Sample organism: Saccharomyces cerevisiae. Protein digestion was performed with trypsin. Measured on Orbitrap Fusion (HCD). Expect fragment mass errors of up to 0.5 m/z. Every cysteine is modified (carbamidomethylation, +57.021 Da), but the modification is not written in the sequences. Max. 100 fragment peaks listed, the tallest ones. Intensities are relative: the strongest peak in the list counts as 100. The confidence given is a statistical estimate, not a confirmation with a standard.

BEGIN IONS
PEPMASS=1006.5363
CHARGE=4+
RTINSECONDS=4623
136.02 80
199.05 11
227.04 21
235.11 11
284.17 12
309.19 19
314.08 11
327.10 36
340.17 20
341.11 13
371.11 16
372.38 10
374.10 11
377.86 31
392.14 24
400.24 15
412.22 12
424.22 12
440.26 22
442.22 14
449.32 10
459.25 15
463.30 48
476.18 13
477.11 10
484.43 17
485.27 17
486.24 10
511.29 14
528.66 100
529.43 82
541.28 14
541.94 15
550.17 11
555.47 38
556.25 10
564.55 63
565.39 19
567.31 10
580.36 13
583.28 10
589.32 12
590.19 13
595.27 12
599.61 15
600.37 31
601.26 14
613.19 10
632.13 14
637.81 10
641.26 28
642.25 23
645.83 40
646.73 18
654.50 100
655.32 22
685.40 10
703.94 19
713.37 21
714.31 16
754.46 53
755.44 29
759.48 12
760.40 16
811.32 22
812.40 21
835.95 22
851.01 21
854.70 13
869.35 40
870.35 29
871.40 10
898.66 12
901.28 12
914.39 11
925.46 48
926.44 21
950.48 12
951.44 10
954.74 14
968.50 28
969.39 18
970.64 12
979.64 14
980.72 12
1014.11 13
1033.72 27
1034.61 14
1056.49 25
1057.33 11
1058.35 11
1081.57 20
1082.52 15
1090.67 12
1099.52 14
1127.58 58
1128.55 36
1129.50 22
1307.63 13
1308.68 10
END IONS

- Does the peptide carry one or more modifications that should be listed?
  No, none to report.

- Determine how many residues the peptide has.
  The peptide has 38 residues.

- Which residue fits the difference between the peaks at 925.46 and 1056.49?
  A residue mass of 131.04, that of methionine (M), matches the observed gap of 131.03.

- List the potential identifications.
  RGSVQLLGNMAYLDPTQLSASLSTIVPEIVGVLNDSHK (almost certain)

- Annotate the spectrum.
  y2 = 284.17; y3 = 371.11; y5 = 600.37; y6 = 713.37; y8 = 869.35; y9 = 968.50; y10 = 1081.57; y12 = 1307.63; b4 = 400.24; b6 = 641.26; b7 = 754.46; b7(2+) = 377.86; b9 = 925.46; b9(2+) = 463.30; b10 = 1056.49; b10(2+) = 528.66; b11 = 1127.58; b11(2+) = 564.55; b12(2+) = 645.83; b18(2+) = 979.64; y9-H2O = 950.48; y20(2+) or y29(3+) = 1033.72; imm. Y = 136.02; y5+i = 601.26; b7+i = 755.44; b9+i = 926.44; y9+i = 969.39; b10+i = 1057.33; y10+i = 1082.52; b11+i = 1128.55; y12+i = 1308.68

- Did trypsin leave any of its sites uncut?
  1, located after R1.

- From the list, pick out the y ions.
  y2, y3, y5, y6, y8, y9, y10 and y12.